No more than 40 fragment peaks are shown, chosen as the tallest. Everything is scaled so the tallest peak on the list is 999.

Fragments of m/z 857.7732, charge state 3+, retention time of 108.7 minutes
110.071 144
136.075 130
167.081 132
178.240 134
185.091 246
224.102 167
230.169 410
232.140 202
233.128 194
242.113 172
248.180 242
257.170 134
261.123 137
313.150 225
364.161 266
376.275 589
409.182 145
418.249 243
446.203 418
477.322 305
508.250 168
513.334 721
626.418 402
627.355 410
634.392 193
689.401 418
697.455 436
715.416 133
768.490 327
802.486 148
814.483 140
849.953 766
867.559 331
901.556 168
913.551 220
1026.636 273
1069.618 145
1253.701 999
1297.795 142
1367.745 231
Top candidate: GGPGSAVSPYPSFNPSSDVAALHK(tmt)
Assignment confidence: strong
Runners-up: n/a
Monoisotopic mass: 2570.2968 Da
Matched intensity: 72%
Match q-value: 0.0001
Observed mass: 2570.298 Da
Residues the ladder does not order: G1-Y10, P11-F13, P15-S16, S17-D18
Assigned peaks:
1253.70 → y10
849.95 → y14++
513.33 → y2
376.28 → y1
697.46 → y4
446.20 → int PSFN
230.17 → whole tag
627.36 → y10++
626.42 → y3
867.56 → y6
768.49 → y5
185.09 → int SP
1367.75 → y11
313.15 → int PGSA
233.13 → int PY-CO
242.11 → int PGS
508.25 → b7-H2O
224.10 → int PGS-H2O
1069.62 → y8
409.18 → b6-H2O
110.07 → H immonium
261.12 → int PY
257.17 → y2++
167.08 → int SP-H2O
136.08 → Y immonium

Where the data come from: Source organism: Felis catus. Conditions of this sample: material: kidney cortex. Protease for the digest: trypsin. MS/MS acquired on Orbitrap Fusion Lumos.